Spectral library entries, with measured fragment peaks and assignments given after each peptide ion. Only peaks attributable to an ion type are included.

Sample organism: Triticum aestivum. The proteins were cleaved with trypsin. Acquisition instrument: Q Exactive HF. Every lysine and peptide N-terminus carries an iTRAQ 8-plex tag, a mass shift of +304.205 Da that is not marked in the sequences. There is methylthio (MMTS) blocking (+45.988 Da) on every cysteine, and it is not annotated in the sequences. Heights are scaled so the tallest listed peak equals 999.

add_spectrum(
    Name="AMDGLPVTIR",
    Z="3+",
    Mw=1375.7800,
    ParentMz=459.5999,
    peak_list=[
    (104.053,169,"M immonium"),
    (112.087,57,"R-NH3 immonium"),
    (158.092,75,"y1-NH3"),
    (175.118,343,"y1"),
    (271.176,58,"y2-NH3"),
    (280.165,47,"internal PVT-H2O"),
    (288.203,35,"y2"),
    (293.189,172,"y5++"),
    (298.176,112,"internal PVT"),
    (304.095,39,"internal MDG"),
    (305.209,79,"intact tag"),
    (348.251,48,"a1"),
    (372.223,50,"y3-NH3"),
    (376.246,535,"b1"),
    (389.250,328,"y3"),
    (479.293,31,"a2"),
    (488.318,317,"y4"),
    (507.285,96,"b2"),
    (567.358,27,"y5-H2O"),
    (568.343,57,"y5-NH3"),
    (585.371,999,"y5"),
    (622.314,256,"b3"),
    (651.340,25,"a4"),
    (679.334,610,"b4"),
    (764.421,67,"a5"),
    (792.417,45,"b5")
]
)
Chance of being right: 99%

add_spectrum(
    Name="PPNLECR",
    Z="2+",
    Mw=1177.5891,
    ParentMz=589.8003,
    peak_list=[
    (112.087,146,"R-NH3 immonium"),
    (157.108,67,"y1-H2O"),
    (158.092,256,"y1-NH3"),
    (175.118,999,"y1"),
    (324.115,550,"y2"),
    (435.147,194,"y3-H2O"),
    (453.158,60,"y3"),
    (662.271,89,"y5-H2O"),
    (663.258,93,"y5-NH3"),
    (680.280,97,"y5"),
    (759.325,567,"y6-H2O"),
    (777.336,570,"y6"),
    (855.483,111,"b5")
]
)
Chance of being right: 98%

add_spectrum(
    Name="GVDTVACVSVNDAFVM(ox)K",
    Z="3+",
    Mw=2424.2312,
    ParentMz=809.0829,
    peak_list=[
    (159.112,195,"internal VS-CO"),
    (187.107,159,"internal VS"),
    (230.077,237,"internal ND"),
    (301.114,123,"internal NDA"),
    (305.209,132,"intact tag"),
    (329.145,108,"internal VND"),
    (349.214,119,"y3++"),
    (362.230,117,"b1"),
    (416.177,150,"internal SVND"),
    (433.307,56,"a2"),
    (448.182,74,"internal NDAF"),
    (451.316,545,"y1"),
    (461.298,204,"b2"),
    (534.352,386,"y2-CH4SO"),
    (576.327,374,"b3"),
    (598.347,482,"y2"),
    (633.419,247,"y3-CH4SO"),
    (659.365,286,"b4-H2O"),
    (677.373,441,"b4"),
    (697.417,442,"y3"),
    (748.445,126,"a5"),
    (758.427,122,"b5-H2O"),
    (776.442,656,"b5"),
    (780.488,186,"y4-CH4SO"),
    (829.476,69,"b6-H2O"),
    (844.483,249,"y4"),
    (847.479,999,"b6"),
    (851.520,90,"y5-CH4SO"),
    (915.521,199,"y5"),
    (966.546,146,"y6-CH4SO"),
    (968.478,107,"a7"),
    (996.474,661,"b7"),
    (1030.542,96,"y6"),
    (1080.589,164,"y7-CH4SO"),
    (1095.535,229,"b8"),
    (1144.585,154,"y7"),
    (1164.562,362,"b9-H2O"),
    (1182.569,211,"b9")
]
)
Chance of being right: 99%

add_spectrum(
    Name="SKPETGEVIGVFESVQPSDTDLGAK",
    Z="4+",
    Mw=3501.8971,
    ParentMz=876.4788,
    peak_list=[
    (101.071,41,"Q immonium"),
    (102.055,33,"E immonium"),
    (129.102,23,"internal GV-CO"),
    (157.097,34,"internal GV"),
    (159.112,60,"internal SV-CO"),
    (185.092,43,"internal PS"),
    (187.107,42,"internal SV"),
    (199.071,33,"internal ES-H2O"),
    (217.081,32,"internal ES"),
    (228.134,32,"internal VQ"),
    (249.123,36,"internal FE-CO"),
    (277.118,124,"internal FE"),
    (282.107,24,"internal PSD-H2O"),
    (300.118,67,"internal PSD"),
    (304.165,20,"internal GVF"),
    (305.210,40,"intact tag"),
    (332.107,19,"internal DTD"),
    (346.139,187,"internal FES-H2O"),
    (364.150,49,"internal FES"),
    (392.240,33,"b1"),
    (401.165,32,"internal PSDT"),
    (412.771,47,"b2++"),
    (451.313,223,"y1"),
    (514.214,26,"internal PETGE"),
    (516.193,129,"internal PSDTD"),
    (522.351,115,"y2"),
    (525.818,38,"b4++"),
    (579.372,371,"y3"),
    (595.318,29,"y9-H2O++"),
    (604.324,132,"y9++"),
    (629.276,32,"internal PSDTDL"),
    (659.348,117,"y10-H2O++"),
    (669.375,652,"b7++"),
    (692.455,185,"y4"),
    (709.905,30,"b8-H2O++"),
    (718.909,614,"b8++"),
    (775.450,324,"b9++"),
    (794.955,21,"b10-H2O++"),
    (803.961,999,"b10++"),
    (806.523,34,"b2-H2O"),
    (807.479,89,"y5"),
    (824.535,91,"b2"),
    (844.490,24,"b11-H2O++"),
    (853.496,676,"b11++"),
    (908.528,95,"y6"),
    (927.029,132,"b12++"),
    (991.548,101,"b13++"),
    (1023.556,62,"y7"),
    (1026.060,174,"b14-H2O++"),
    (1035.066,72,"b14++"),
    (1075.594,53,"b15-H2O++"),
    (1110.587,66,"y8"),
    (1148.625,60,"b16++"),
    (1189.635,52,"y9-H2O"),
    (1190.623,24,"y9-NH3"),
    (1207.642,569,"y9"),
    (1317.675,30,"y10-H2O"),
    (1318.678,63,"y10-NH3"),
    (1335.693,27,"y10"),
    (1337.737,59,"b7"),
    (1436.815,46,"b8"),
    (1549.880,27,"b9")
]
)
Chance of being right: 99%

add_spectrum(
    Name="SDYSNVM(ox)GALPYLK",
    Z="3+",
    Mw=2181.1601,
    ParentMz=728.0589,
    peak_list=[
    (136.075,540,"Y immonium"),
    (205.064,304,"internal M(ox)G"),
    (233.128,339,"internal PY-CO"),
    (261.123,249,"internal PY"),
    (276.101,126,"internal M(ox)GA"),
    (305.209,191,"intact tag"),
    (392.241,101,"b1"),
    (412.761,184,"y4++"),
    (451.315,567,"y1"),
    (507.268,376,"b2"),
    (564.398,420,"y2"),
    (670.329,204,"b3"),
    (739.349,119,"b4-H2O"),
    (757.361,115,"b4"),
    (824.516,999,"y4"),
    (853.390,119,"b5-H2O"),
    (871.406,886,"b5"),
    (952.455,92,"b6-H2O"),
    (970.469,500,"b6"),
    (1110.527,99,"b8-CH4SO"),
    (1181.568,118,"b9-CH4SO"),
    (1245.561,176,"b9")
]
)
Chance of being right: 99%

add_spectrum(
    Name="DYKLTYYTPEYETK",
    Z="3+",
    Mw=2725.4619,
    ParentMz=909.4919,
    peak_list=[
    (136.075,337,"Y immonium"),
    (199.107,179,"internal TP"),
    (227.102,356,"internal PE"),
    (265.119,118,"internal TY"),
    (293.113,76,"internal EY"),
    (305.210,139,"intact tag"),
    (390.166,138,"internal PEY"),
    (420.236,730,"b1"),
    (451.314,401,"y1"),
    (508.303,335,"b3++"),
    (519.208,133,"internal PEYE"),
    (526.780,54,"y6-H2O++"),
    (535.786,177,"y6++"),
    (552.362,466,"y2"),
    (555.303,94,"a2"),
    (564.844,247,"b4++"),
    (583.299,177,"b2"),
    (606.362,336,"b5-H2O++"),
    (615.368,351,"b5++"),
    (663.396,72,"y3-H2O"),
    (681.403,201,"y3"),
    (687.893,158,"b6-H2O++"),
    (696.900,510,"b6++"),
    (769.423,61,"b7-H2O++"),
    (778.430,414,"b7++"),
    (819.949,284,"b8-H2O++"),
    (828.956,372,"b8++"),
    (844.468,397,"y4"),
    (903.485,65,"precursor-H2O+++"),
    (941.999,84,"b10++"),
    (973.500,109,"y5"),
    (1015.596,119,"b3"),
    (1070.563,999,"y6"),
    (1088.057,67,"b12++"),
    (1128.681,59,"b4"),
    (1171.610,231,"y7"),
    (1229.726,52,"b5"),
    (1334.675,161,"y8"),
    (1497.742,55,"y9"),
    (1555.852,69,"b7"),
    (1638.878,57,"b8-H2O")
]
)
Chance of being right: 99%